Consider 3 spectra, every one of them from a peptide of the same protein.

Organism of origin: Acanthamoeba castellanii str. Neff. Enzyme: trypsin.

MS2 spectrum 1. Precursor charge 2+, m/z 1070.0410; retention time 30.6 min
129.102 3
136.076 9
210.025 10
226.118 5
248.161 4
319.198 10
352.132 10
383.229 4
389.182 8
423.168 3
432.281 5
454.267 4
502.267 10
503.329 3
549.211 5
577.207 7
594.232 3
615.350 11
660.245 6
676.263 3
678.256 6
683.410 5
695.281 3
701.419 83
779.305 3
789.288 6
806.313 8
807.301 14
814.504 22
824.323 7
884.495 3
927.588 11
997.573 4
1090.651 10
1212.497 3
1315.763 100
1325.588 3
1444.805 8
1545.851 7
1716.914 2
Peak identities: y2+ 248.161 | y3+ 319.198 | y4+ 432.281 | y7+ 701.419 | y8+ 814.504 | y9+ 927.588 | y10+ 1090.651 | y12+ 1315.763 | y13+ 1444.805 | y14+ 1545.851 | y16+ 1716.914 | b3+ 352.132 | b4+ 423.168 | b6+ 594.232 | b7+ 695.281 | b8+ 824.323 | b11+ 1212.497 | b12+ 1325.588 | y1-H2O+ 129.102 | y7-H2O+ 683.410 | b6-NH3+ 577.207 | b7-NH3+ 678.256 | b8-H2O+ 806.313 | b8-NH3+ 807.301 | internal PQ 226.118 | internal IPTA 383.229 | internal PQY 389.182 | internal PTAIA 454.267 | internal PQYI 502.267 | internal PQYII 615.350 | imm(Y) 136.076
Possible sequences:
* MGYAGNTEPQYIIPTAIATK (0.99)

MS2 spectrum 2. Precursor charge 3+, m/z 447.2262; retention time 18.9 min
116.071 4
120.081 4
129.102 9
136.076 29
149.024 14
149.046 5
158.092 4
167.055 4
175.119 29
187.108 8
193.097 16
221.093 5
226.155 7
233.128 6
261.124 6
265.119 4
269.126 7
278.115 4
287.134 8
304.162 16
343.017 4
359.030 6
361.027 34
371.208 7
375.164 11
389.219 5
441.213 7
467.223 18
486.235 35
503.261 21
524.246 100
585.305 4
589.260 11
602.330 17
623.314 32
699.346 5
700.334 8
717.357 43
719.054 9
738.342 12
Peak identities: y1+ 175.119 | y2+ 304.162 | y3+ 467.223 | y4+ 524.246 | y5+ 623.314 | y6+ 738.342 | b2+ 226.155 | b3+ 389.219 | b4+ 503.261 | b5+ 602.330 | b6+ 717.357 | y1-NH3+ 158.092 | y2-NH3+ 287.134 | b3-H2O+ 371.208 | b4-NH3+ 486.235 | b5-NH3+ 585.305 | b6-H2O+ 699.346 | b6-NH3+ 700.334 | internal GY-CO 193.097 | internal GY 221.093 | internal PY-CO 233.128 | internal PY 261.124 | internal YN 278.115 | internal PYN 375.164 | internal PYNVD 589.260 | imm(Y) 136.076
Possible sequences:
* KPYNVDVGYER (0.99)

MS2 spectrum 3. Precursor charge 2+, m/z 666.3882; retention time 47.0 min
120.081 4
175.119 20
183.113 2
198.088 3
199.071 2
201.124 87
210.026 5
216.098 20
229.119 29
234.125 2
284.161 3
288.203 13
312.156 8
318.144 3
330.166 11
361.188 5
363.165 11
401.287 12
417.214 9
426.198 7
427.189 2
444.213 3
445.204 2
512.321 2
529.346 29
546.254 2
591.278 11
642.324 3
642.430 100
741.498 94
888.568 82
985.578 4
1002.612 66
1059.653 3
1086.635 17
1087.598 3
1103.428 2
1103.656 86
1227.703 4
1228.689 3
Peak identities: y1+ 175.119 | y2+ 288.203 | y3+ 401.287 | y4+ 529.346 | y5+ 642.430 | y6+ 741.498 | y7+ 888.568 | y8+ 1002.612 | y9+ 1103.656 | b2+ 229.119 | b3+ 330.166 | b4+ 444.213 | b5+ 591.278 | y4-NH3+ 512.321 | y8-NH3+ 985.578 | y9-NH3+ 1086.635 | b3-H2O+ 312.156 | b4-H2O+ 426.198 | a2+ 201.124 | internal TN-H2O 198.088 | internal TN 216.098 | internal NFV 361.188 | internal TNF 363.165 | imm(F) 120.081
Possible sequences:
* DITNFVLQLLR (0.99)

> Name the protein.
Actinrelated protein 3, putative (ACA1_396540, L8HDK5).

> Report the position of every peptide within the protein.
MGYAGNTEPQYIIPTAIATK (20-39), DITNFVLQLLR (208-218), KPYNVDVGYER (274-284).

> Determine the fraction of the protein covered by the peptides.
Coverage = 42/428 residues = 10%.